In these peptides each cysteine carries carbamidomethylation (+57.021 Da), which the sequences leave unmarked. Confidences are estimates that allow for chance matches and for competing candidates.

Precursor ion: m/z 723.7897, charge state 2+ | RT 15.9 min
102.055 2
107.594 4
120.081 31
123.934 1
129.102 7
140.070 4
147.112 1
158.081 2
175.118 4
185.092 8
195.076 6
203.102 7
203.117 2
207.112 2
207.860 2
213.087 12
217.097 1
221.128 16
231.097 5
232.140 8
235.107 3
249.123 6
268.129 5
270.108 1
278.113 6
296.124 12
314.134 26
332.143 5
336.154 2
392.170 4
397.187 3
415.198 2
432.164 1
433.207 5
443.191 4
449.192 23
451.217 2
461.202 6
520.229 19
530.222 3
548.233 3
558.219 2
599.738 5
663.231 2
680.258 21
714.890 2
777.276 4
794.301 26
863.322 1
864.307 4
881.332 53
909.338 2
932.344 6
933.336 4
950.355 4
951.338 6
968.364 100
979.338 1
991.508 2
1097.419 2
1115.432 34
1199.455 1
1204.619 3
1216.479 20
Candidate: ETTFSSNCAGCGR
Confidence: 0.99
Elemental formula: C55H87N19O23S2 | Calculated mass: 1445.5664 Da | Precursor mass error: -1.0 ppm | Intensity explained: 83% | Bond coverage: 11 of 12 | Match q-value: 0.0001 | Organism: Homo sapiens | Neutral mass: 1445.565 Da
What each peak is: {"y9": 968.364, "y8": 881.332, "y10": 1115.432, "imm(F)": 120.081, "y7": 794.301, "b3-H2O": 314.134, "y4": 449.192, "y6": 680.258, "y11": 1216.479, "y5": 520.229, "int(TF-CO)": 221.128, "b2-H2O": 213.087, "y2": 232.140, "a2": 203.102, "b4-H2O": 461.202, "y9-NH3": 951.338, "int(TF)": 249.123, "y11-H2O²⁺": 599.738, "b2": 231.097, "b3": 332.143, "y9-H2O": 950.355, "y3": 392.170, "y8-NH3": 864.307, "y1": 175.118, "y7-NH3": 777.276, "b5-H2O": 548.233, "int(FS)": 235.107, "y10-H2O": 1097.419, "y10²⁺": 558.219, "a1": 102.055, "int(TFS)": 336.154, "int(FS-CO)": 207.112, "y6-NH3": 663.231, "b8-H2O": 909.338, "y8-H2O": 863.322, "int(FS-H2O)": 217.097, "y4-NH3": 432.164, "y11-NH3": 1199.455}

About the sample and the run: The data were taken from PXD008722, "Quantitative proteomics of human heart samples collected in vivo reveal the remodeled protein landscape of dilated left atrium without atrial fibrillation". Derived from Homo sapiens. The sample: material: right atrium biopsy; clinical group: mitral valve regurgitation; fraction: 2. The proteins underwent trypsin digestion. The instrument was Q Exactive, and the fragmentation method was HCD.